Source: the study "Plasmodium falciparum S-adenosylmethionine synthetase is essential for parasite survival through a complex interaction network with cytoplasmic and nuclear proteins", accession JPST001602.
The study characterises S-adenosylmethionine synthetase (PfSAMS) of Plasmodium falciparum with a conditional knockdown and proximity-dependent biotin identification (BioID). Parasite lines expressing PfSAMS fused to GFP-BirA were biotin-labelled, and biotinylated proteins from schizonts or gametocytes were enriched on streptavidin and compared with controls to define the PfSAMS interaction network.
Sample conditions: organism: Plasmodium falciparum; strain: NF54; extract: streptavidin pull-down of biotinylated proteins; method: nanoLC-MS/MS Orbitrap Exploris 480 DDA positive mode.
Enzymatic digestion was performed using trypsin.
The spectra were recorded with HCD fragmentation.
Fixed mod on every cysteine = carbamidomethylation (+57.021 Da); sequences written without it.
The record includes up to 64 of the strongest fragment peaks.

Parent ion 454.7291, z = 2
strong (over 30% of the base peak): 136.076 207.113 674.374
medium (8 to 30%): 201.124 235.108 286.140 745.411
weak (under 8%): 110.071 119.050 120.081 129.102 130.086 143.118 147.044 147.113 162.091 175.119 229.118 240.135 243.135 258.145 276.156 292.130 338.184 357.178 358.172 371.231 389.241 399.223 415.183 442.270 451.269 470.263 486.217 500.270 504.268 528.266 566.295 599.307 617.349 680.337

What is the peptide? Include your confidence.
DLNDIYR
Confidence: 0.98
Runners-up: none close

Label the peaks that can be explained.
175.12: y1
338.18: y2
451.27: y3
566.30: y4
680.34: y5
229.12: b2
201.12: a2
136.08: immonium Y

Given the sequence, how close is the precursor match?
The deviation from the calculated m/z of 454.7272 is +4.1 ppm.